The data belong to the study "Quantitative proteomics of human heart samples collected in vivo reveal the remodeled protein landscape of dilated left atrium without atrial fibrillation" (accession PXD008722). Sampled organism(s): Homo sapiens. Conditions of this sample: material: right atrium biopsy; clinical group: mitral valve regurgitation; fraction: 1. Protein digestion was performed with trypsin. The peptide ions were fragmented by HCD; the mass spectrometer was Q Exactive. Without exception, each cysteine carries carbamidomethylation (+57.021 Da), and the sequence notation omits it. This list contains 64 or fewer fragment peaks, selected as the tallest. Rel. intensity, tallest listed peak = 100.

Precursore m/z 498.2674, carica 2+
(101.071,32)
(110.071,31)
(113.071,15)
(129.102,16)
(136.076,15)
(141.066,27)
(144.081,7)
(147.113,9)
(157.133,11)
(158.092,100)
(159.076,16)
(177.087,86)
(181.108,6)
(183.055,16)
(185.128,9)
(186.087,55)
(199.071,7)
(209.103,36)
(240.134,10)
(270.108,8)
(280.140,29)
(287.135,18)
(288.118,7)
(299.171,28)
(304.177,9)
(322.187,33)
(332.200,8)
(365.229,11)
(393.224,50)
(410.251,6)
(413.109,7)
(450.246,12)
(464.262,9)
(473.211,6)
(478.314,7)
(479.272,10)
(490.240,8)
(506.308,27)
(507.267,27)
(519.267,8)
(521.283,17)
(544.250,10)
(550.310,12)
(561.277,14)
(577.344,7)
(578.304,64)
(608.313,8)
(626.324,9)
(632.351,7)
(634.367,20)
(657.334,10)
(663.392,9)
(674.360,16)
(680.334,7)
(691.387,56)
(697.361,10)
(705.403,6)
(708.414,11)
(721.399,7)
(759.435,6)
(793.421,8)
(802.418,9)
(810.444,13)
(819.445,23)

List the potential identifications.
* NALAHALQSA [0.99]

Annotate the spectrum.
177.087 is y2+, 626.324 is y6+, 697.361 is y7+, 810.444 is y8+, 186.087 is b2+, 299.171 is b3+, 507.267 is b5+, 578.304 is b6+, 691.387 is b7+, 819.445 is b8+, 159.076 is y2-H2O+, 287.135 is y3-H2O+, 288.118 is y3-NH3+, 608.313 is y6-H2O+, 680.334 is y7-NH3+, 793.421 is y8-NH3+, 490.240 is b5-NH3+, 561.277 is b6-NH3+, 674.360 is b7-NH3+, 802.418 is b8-NH3+, 158.092 is a2+, 479.272 is a5+, 550.310 is a6+, 663.392 is a7+, 157.133 is int AL-CO, 181.108 is int AH-CO, 185.128 is int AL, 209.103 is int AH, 280.140 is int AHA, 322.187 is int LAH, 393.224 is int ALAH, 450.246 is int HALQ, 101.071 is immonium Q, 110.071 is immonium H

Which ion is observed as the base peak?
m/z 158.092 is assigned as a2+, that is, the first 2 residues (NA), charge 1+, minus CO.

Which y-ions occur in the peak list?
y2, y6, y7 and y8.